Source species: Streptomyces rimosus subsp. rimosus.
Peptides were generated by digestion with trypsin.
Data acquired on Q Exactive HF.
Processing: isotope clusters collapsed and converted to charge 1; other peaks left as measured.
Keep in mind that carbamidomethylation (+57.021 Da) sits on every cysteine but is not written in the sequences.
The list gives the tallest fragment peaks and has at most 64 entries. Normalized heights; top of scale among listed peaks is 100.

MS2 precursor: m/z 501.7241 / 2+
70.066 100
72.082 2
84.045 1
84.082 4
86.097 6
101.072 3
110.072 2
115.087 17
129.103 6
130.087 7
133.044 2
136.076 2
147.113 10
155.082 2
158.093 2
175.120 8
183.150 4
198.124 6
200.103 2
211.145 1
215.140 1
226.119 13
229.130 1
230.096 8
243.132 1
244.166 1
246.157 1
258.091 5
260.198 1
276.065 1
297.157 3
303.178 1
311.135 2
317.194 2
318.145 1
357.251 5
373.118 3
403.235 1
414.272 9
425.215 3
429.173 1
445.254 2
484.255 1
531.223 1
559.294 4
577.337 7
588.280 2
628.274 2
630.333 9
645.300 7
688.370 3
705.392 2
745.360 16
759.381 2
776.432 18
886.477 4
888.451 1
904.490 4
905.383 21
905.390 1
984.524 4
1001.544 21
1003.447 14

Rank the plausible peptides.
1) PCDANQAAR (confidence 99%)

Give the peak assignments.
{"imm P": 70.066, "y7": 745.360, "y6": 630.333, "y1": 175.120, "a2": 230.096, "b2": 258.091, "y5": 559.294, "imm Q": 101.072, "b3": 373.118, "imm C(cam)": 133.044, "y3": 317.194, "int. QA": 200.103, "y4": 445.254, "y1-NH3": 158.093, "y2": 246.157, "int. CD": 276.065, "imm Q-NH3": 84.045, "int. DANQ": 429.173, "y2-NH3": 229.130, "y8": 905.390}

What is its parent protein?
Transketolase 2 (tktB, A0ABY3YVY9), residues 447 to 455.

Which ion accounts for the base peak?
The ion imm P accounts for m/z 70.066: the immonium ion of proline.